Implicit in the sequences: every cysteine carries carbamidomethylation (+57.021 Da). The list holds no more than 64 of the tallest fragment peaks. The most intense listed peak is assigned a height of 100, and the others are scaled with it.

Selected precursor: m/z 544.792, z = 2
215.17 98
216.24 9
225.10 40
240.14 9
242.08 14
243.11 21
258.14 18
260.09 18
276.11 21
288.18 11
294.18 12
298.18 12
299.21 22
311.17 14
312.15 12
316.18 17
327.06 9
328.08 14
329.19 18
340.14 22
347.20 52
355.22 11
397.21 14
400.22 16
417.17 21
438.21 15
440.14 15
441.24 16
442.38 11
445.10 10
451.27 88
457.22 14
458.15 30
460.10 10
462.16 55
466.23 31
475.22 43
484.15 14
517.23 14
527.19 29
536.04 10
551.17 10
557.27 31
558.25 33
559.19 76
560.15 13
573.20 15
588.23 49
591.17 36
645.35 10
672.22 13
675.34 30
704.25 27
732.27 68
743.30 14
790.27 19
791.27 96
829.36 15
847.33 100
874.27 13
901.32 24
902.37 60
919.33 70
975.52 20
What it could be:
1. LTMAIPNNSK, 0.99
Modified residues: none; Explained intensity: 20%; Bonds covered: 6 of 9; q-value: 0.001; From protein: Sensor histidine kinase DesK (desK, O34757); Protein's organism: Bacillus subtilis; Order not fixed by the main ion series: N7-K10
Fragment assignments:
462.16,y_4+
559.19,y_5+
672.22,y_6+
743.30,y_7+
874.27,y_8+
975.52,y_9+
215.17,b_2+
417.17,b_4+
445.10,y_4-NH3+
328.08,b_3-H2O+
536.04,p-H2O++
560.15,y_5+ iso1

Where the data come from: Organism: Bacillus subtilis subsp. subtilis NCIB 3610 = ATCC 6051 = DSM 10. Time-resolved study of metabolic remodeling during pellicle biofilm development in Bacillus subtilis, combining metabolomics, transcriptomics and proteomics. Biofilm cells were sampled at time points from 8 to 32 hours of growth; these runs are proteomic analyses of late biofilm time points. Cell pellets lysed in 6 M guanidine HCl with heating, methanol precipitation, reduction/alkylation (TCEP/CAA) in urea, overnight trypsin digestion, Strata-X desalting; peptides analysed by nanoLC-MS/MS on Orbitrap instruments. Sample conditions: strain: NCIB 3610; material: pellicle biofilm cells; time: 32 h. Protease: trypsin. Fragmentation was carried out by HCD. Low-resolution MS/MS; allow 0.5 m/z on fragment masses.